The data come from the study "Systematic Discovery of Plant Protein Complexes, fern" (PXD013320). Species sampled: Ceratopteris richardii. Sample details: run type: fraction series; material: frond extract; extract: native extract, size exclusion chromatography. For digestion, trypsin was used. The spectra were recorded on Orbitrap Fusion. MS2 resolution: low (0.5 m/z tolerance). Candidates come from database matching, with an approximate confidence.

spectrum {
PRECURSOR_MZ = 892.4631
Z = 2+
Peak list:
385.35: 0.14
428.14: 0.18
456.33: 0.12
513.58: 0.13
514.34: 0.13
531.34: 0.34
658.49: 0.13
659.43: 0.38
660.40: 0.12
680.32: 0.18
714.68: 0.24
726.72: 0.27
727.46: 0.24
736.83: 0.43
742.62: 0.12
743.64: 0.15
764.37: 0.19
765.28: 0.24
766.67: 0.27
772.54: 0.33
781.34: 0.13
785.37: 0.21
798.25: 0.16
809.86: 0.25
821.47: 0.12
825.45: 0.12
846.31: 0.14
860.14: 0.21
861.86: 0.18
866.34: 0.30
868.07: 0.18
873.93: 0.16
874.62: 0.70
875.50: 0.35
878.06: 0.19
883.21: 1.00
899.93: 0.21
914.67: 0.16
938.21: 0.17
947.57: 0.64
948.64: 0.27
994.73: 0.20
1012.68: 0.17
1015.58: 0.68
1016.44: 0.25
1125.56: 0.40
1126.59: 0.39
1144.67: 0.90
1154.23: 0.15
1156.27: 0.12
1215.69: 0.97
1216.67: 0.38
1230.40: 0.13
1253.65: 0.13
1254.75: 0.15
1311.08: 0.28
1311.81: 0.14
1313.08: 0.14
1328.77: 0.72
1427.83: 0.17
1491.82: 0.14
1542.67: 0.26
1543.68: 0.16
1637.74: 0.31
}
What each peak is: {"385.35": "y3-H2O+", "456.33": "b4+", "514.34": "y4-NH3+", "531.34": "y4+", "659.43": "y5+", "660.40": "y5+ M+1", "714.68": "y12++", "772.54": "y6+", "883.21": "parent-H2O++", "1012.68": "b9+", "1015.58": "y8+", "1016.44": "y8+ M+1", "1125.56": "b10+", "1144.67": "y9+", "1215.69": "y10+", "1216.67": "y10+ M+1", "1253.65": "b11+", "1328.77": "y11+", "1427.83": "y12+", "1491.82": "b13-H2O+", "1637.74": "b14+"}
Peptide candidates:
1. IQDVLAEDQLQQQQK | 99%
Mods: none
Formula: C75H126N22O28
Matched intensity: 46%
Bond coverage: 9 of 14
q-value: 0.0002
Protein: Glycosyltransferase (KP509_38G051000, A0A8T2Q4G6)
Species: Ceratopteris richardii